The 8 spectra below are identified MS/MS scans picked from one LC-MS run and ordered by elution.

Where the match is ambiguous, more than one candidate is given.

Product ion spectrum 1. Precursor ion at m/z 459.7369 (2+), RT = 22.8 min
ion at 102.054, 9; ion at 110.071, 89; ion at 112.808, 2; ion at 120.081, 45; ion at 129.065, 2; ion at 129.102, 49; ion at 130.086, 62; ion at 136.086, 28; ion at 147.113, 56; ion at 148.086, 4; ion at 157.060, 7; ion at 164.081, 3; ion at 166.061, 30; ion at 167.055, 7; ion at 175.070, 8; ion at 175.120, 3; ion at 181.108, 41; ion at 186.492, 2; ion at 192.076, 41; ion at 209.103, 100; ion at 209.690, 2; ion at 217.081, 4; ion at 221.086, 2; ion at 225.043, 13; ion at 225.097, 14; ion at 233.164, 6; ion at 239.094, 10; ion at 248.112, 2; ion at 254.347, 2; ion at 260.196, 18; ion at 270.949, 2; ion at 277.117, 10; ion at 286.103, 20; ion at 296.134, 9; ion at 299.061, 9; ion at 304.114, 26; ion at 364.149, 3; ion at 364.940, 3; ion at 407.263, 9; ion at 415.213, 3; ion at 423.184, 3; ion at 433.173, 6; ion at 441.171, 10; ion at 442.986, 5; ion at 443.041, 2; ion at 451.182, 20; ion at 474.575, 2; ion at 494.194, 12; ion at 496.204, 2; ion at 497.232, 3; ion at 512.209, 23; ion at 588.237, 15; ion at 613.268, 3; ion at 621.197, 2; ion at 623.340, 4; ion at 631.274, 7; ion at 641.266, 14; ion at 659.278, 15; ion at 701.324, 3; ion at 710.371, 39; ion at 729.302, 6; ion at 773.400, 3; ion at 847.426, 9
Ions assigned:
147.11 → y1 +K
260.20 → y2 +I
407.26 → y3 +F
623.34 → y5 +SE
710.37 → y6 +S
847.43 → y7 +H
209.10 → b2 +AH
296.13 → b3 +S
512.21 → b5 +SE
659.28 → b6 +F
129.10 → y1-H2O
130.09 → y1-NH3
415.21 → y7-H2O^2
494.19 → b5-H2O
641.27 → b6-H2O
181.11 → a2
157.06 → SS-H2O internal
175.07 → SS internal
217.08 → SE internal
225.10 → HS internal
277.12 → EF internal
286.10 → SSE-H2O internal
304.11 → SSE internal
364.15 → SEF internal
441.17 → HSSE internal
451.18 → SSEF internal
102.05 → imm(E)
110.07 → imm(H)
120.08 → imm(F)
Best candidate: AHSSEFIK
Probability correct: 99%
Formula: C41H63N11O13 | Theoretical neutral mass: 917.4607 Da | Protein match: CTP synthase (pyrG, A0AA87NRH1) | Position in protein: 404-411

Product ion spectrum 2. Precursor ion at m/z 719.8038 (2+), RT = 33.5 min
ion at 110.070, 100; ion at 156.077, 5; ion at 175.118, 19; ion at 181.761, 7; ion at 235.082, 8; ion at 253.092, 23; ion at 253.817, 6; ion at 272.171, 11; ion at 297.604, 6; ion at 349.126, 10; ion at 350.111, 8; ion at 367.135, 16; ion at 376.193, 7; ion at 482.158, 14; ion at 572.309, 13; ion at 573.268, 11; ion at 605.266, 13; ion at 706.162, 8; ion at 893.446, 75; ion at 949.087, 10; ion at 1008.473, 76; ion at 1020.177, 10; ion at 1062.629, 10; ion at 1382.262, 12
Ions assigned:
175.12 → y1 +R
376.19 → y3 +SN
605.27 → y10^2
367.14 → b3 +DNH
482.16 → b4 +D
572.31 → y5-CH4SO
893.45 → y8-CH4SO
1008.47 → y9-CH4SO
573.27 → y10-CH4SO^2
349.13 → b3-H2O
350.11 → b3-NH3
110.07 → imm(H)
Best candidate: DNHDSSFM(+15.99)LSNR
Probability correct: 90%
Formula: C57H87N19O23S | Theoretical neutral mass: 1437.5943 Da | Protein match: Malate dehydrogenase (Oxaloacetate-decarboxylating) (HMPREF9195_00503, A0AA87NTG2) | Position in protein: 78-89

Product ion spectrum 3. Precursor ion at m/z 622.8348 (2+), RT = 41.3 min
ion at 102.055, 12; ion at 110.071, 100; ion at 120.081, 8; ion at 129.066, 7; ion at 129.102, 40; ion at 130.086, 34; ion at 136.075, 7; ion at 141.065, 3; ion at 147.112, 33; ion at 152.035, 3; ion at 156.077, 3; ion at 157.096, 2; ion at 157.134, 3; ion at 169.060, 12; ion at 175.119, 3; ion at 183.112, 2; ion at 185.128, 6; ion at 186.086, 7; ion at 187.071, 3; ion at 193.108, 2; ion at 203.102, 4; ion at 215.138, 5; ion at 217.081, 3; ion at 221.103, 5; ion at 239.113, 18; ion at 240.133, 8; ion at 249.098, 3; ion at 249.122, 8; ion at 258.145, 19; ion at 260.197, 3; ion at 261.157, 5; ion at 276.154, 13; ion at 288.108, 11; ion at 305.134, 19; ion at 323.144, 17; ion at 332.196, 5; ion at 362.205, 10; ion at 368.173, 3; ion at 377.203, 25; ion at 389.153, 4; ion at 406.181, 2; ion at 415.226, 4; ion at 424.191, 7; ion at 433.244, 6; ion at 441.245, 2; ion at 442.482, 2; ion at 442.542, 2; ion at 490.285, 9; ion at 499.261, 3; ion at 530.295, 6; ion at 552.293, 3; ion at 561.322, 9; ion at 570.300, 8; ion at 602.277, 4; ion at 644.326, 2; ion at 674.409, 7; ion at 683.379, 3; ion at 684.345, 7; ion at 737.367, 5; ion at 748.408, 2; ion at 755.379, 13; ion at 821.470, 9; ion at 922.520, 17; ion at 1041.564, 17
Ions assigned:
147.11 → y1 +K
276.15 → y2 +E
377.20 → y3 +T
490.29 → y4 +L
561.32 → y5 +A
674.41 → y6 +L
821.47 → y7 +F
922.52 → y8 +T
530.30 → y9^2 +H
186.09 → b2 +GQ
323.14 → b3 +H
424.19 → b4 +T
684.35 → b6 +FL
755.38 → b7 +A
129.10 → y1-H2O
130.09 → y1-NH3
258.15 → y2-H2O
1041.56 → y9-H2O
169.06 → b2-NH3
305.13 → b3-H2O
406.18 → b4-H2O
737.37 → b7-H2O
157.13 → LA-CO internal
185.13 → LA internal
215.14 → LT internal
221.10 → HT-H2O internal
239.11 → HT internal
249.12 → TF internal
261.16 → FL internal
332.20 → FLA internal
362.21 → TFL internal
433.24 → TFLA internal
499.26 → HTFL internal
102.06 → imm(E)
110.07 → imm(H)
120.08 → imm(F)
Best candidate: GQHTFLALTEK
Probability correct: 99%
Formula: C56H89N15O17 | Theoretical neutral mass: 1243.6561 Da | Protein match: ATP-grasp domain-containing protein (HMPREF9195_00278, A0AA87NN07) | Position in protein: 197-207

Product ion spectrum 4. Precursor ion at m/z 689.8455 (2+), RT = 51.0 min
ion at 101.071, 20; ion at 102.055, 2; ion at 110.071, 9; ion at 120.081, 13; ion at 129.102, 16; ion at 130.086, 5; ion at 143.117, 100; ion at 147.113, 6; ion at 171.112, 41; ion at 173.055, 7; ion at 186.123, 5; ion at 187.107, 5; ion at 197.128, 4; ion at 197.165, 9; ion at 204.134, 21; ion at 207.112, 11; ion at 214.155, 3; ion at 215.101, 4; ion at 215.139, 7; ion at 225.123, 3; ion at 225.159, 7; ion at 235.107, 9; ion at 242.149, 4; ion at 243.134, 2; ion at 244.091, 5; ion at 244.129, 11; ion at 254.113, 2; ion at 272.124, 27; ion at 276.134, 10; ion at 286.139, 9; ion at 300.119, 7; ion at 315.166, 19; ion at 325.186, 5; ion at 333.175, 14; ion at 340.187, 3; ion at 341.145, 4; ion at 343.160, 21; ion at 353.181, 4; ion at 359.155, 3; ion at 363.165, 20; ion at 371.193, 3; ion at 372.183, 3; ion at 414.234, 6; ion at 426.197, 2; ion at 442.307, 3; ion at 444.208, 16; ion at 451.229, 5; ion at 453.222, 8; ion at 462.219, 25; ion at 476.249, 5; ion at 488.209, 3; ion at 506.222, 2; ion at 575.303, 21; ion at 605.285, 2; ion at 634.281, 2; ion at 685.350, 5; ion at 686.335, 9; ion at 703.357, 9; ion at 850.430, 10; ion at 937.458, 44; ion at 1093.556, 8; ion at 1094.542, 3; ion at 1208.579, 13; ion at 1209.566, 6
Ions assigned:
147.11 → y1 +K
204.13 → y2 +G
333.18 → y3 +E
462.22 → y4 +E
575.30 → y5 +I
703.36 → y6 +Q
850.43 → y7 +F
937.46 → y8 +S
1093.56 → y10 +GV
1208.58 → y11 +D
171.11 → b2 +AV
286.14 → b3 +D
343.16 → b4 +G
129.10 → y1-H2O
130.09 → y1-NH3
186.12 → y2-H2O
187.11 → y2-NH3
315.17 → y3-H2O
444.21 → y4-H2O
685.35 → y6-H2O
686.34 → y6-NH3
143.12 → a2
173.06 → DG internal
207.11 → SF-CO internal
214.16 → QI-CO internal
215.10 → VD internal
215.14 → IE-CO internal
225.12 → IE-H2O internal
235.11 → SF internal
242.15 → QI internal
243.13 → IE internal
244.13 → GVS internal
272.12 → VDG internal
276.13 → FQ internal
353.18 → QIE-H2O internal
359.16 → DGVS internal
363.17 → SFQ internal
371.19 → QIE internal
476.25 → SFQI internal
101.07 → imm(Q)
102.06 → imm(E)
120.08 → imm(F)
Best candidate: AVDGVSFQIEEGK
Probability correct: 99%
Formula: C60H95N15O22 | Theoretical neutral mass: 1377.6776 Da | Protein match: ABC transporter domain-containing protein (HMPREF9195_01698, A0AA87NQH4) | Position in protein: 29-41

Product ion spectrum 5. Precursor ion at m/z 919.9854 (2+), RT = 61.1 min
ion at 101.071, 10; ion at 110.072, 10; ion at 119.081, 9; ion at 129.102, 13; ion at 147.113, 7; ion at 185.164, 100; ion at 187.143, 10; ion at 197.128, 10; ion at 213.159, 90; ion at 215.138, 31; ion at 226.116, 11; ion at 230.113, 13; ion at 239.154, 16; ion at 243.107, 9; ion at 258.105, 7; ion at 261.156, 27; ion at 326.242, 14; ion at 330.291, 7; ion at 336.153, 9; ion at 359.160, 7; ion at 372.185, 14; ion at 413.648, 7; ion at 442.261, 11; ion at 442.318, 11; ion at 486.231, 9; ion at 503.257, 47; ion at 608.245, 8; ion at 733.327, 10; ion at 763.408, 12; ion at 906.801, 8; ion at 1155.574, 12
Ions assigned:
147.11 → y1 +K
261.16 → y2 +N
503.26 → y4 +NQ
763.41 → y6 +FI
1155.57 → y10
213.16 → b2 +LV
326.24 → b3 +L
129.10 → y1-H2O
372.19 → y3-NH3
486.23 → y4-NH3
185.16 → a2
187.14 → LT-CO internal
197.13 → LT-H2O internal
215.14 → LT internal
230.11 → TQ internal
243.11 → NQ internal
336.15 → STF internal
101.07 → imm(Q)
Best candidate: LVLTQEGSTFFINQNK
Probability correct: 90%
Formula: C83H131N21O26 | Theoretical neutral mass: 1837.9574 Da | Protein match: Uncharacterized protein (HMPREF9195_01048, A0AA87TFA0) | Position in protein: 16-31

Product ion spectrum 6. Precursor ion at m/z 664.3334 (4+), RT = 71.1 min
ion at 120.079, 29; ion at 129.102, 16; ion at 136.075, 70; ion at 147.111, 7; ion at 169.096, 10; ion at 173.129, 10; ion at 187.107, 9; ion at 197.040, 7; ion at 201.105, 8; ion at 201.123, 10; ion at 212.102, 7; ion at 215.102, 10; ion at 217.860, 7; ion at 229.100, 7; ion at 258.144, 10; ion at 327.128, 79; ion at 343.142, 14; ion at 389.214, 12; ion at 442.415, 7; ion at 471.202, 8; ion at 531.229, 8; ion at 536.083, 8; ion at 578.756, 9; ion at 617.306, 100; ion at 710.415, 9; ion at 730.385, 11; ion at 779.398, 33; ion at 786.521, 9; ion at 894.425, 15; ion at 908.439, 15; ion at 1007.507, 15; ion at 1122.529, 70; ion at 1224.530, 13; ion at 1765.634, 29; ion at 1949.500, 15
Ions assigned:
147.11 → y1 +K
389.21 → y3 +NQ
617.31 → y5 +PM
730.39 → y6 +L
215.10 → b2 +VD
894.43 → b8
1007.51 → b9 +L
1122.53 → b10 +D
129.10 → y1-H2O
258.14 → y2-NH3
187.11 → a2
169.10 → PA internal
173.13 → SI-CO internal
201.11 → PM-CO internal
201.12 → SI internal
212.10 → PN internal
229.10 → PM internal
327.13 → DPN internal
343.14 → PMN internal
136.08 → imm(Y)
Best candidate: VDEPREPALDPNDLYSILPMNQK
Probability correct: 90%
Formula: C116H184N30O39S | Theoretical neutral mass: 2653.3058 Da | Protein match: Glutaconyl-CoA decarboxylase subunit alpha (HMPREF9195_01433, A0AA87TER5) | Position in protein: 295-317

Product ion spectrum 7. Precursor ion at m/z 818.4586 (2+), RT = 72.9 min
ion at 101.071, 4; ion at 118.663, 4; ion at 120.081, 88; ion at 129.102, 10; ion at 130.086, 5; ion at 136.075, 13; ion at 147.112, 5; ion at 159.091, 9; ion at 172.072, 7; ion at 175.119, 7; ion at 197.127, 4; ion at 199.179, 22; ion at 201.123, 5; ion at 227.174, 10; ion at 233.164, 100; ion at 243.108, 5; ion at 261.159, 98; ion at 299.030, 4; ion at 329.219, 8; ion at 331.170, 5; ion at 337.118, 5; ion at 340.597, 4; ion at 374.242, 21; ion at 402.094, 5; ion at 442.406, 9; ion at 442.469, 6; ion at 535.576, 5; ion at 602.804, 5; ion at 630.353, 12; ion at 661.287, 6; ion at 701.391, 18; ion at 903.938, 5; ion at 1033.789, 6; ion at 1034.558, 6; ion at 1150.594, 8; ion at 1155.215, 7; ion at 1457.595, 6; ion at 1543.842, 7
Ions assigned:
147.11 → y1 +K
630.35 → y6
701.39 → y7 +A
1034.56 → y10 +GYL
261.16 → b2 +FL
374.24 → b3 +L
129.10 → y1-H2O
130.09 → y1-NH3
233.16 → a2
172.07 → GN internal
199.18 → LL-CO internal
227.17 → LL internal
243.11 → AGN internal
101.07 → imm(Q)
120.08 → imm(F)
136.08 → imm(Y)
Best candidate: FLLLDGYLAGNAQIK
Probability correct: 90%
Formula: C77H122N18O21 | Theoretical neutral mass: 1634.9032 Da | Protein match: ABC transporter substrate-binding protein PnrA-like domain-containing protein (HMPREF9195_01007, A0AA87NMG1) | Position in protein: 119-133

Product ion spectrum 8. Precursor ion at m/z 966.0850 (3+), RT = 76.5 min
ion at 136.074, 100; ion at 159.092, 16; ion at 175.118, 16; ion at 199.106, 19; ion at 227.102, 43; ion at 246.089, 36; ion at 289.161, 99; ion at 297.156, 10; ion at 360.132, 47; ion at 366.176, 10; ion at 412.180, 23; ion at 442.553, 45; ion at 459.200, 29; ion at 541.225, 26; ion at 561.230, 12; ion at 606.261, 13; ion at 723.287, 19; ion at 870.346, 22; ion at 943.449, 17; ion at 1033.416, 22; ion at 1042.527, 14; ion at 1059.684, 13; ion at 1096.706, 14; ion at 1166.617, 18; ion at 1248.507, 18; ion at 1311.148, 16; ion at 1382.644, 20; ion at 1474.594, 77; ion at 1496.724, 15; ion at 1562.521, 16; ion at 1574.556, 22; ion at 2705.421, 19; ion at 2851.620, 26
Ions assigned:
175.12 → y1 +R
289.16 → y2 +N
723.29 → y6
870.35 → y7 +F
1033.42 → y8 +Y
1248.51 → y10 +NT
1474.59 → y12 +PE
246.09 → b2 +NM
360.13 → b3 +N
459.20 → b4 +V
606.26 → b5 +F
199.11 → PE-CO internal
227.10 → PE internal
297.16 → PAGA internal
412.18 → PAGAD internal
541.23 → PAGADE internal
136.07 → imm(Y)
Best candidate: NMNVFPAGADEYIPENTYFMMGDNR
Probability correct: 90%
Formula: C126H182N32O41S3 | Theoretical neutral mass: 2895.2302 Da | Protein match: Signal peptidase I (HMPREF9195_00107, A0AA87NSA9) | Position in protein: 494-518

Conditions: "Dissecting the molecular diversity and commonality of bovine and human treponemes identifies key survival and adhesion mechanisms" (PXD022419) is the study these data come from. Conditions of this sample: material: cell pellet. Enzyme: trypsin. Instrument of acquisition: Q Exactive.